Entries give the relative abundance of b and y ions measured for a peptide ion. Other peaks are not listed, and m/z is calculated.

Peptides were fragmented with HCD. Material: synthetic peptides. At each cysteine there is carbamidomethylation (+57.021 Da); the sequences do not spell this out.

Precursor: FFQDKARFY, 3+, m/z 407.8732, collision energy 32
182.081,690 = y1
329.150,90 = y2
342.695,70 = y5^2
400.208,54 = y6^2
464.238,139 = y7^2
485.251,208 = y3
537.772,640 = y8^2
556.288,582 = y4
684.383,515 = y5
799.410,1000 = y6
927.468,120 = y7

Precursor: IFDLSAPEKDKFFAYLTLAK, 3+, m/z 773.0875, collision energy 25
147.113,62 = y1
218.150,53 = y2
261.160,402 = b2
331.234,31 = y3
376.187,596 = b3
432.282,49 = y4
463.771,12 = y8^2
489.271,87 = b4
537.305,31 = y9^2
545.366,34 = y5
576.303,55 = b5
601.353,39 = y10^2
622.830,82 = b11^2
647.340,78 = b6
658.866,15 = y11^2
696.364,173 = b12^2
708.429,106 = y6
722.914,47 = y12^2
769.898,65 = b13^2
779.466,196 = y7
805.417,40 = b14^2
835.961,439 = y14^2
871.480,262 = y15^2
873.435,12 = b8
914.996,572 = y16^2
926.535,175 = y8
943.490,20 = b16^2
971.538,213 = y17^2
994.014,13 = b17^2
1029.051,1000 = y18^2
1050.556,25 = b18^2
1073.603,103 = y9
1086.075,15 = b19^2
1102.586,243 = y19^2
1116.557,20 = b10
1244.652,40 = b11
1316.725,10 = y11

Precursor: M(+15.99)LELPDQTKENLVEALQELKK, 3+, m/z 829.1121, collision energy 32
147.113,70 = y1
261.127,804 = b2
275.208,125 = y2
388.292,90 = y3
390.169,1000 = b3
479.782,20 = y8^2
503.253,178 = b4
517.334,70 = y4
645.393,80 = y5
658.314,40 = b11^2
714.856,35 = b12^2
758.477,90 = y6
821.972,56 = y14^2
886.002,63 = y15^2
943.515,63 = y16^2
958.557,306 = y8
985.001,27 = b17^2
992.042,916 = y17^2
1048.583,307 = y18^2
1057.625,205 = y9
1113.105,206 = y19^2
1169.647,27 = y20^2
1284.752,94 = y11
1413.795,116 = y12
1541.890,40 = y13
1642.937,25 = y14